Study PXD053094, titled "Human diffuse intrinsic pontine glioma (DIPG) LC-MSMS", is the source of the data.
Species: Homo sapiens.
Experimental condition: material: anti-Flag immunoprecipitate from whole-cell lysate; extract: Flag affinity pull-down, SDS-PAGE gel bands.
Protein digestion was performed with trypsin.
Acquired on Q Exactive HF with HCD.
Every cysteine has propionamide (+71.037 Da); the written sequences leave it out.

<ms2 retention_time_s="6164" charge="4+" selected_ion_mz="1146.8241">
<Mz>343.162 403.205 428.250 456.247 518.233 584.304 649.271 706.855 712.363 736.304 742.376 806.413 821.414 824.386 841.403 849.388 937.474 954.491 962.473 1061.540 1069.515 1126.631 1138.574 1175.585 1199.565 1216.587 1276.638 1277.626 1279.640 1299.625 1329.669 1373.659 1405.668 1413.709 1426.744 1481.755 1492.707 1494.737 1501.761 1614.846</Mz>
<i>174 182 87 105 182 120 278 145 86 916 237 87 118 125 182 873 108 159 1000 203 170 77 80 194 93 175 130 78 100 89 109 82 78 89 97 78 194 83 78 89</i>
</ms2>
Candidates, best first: not identified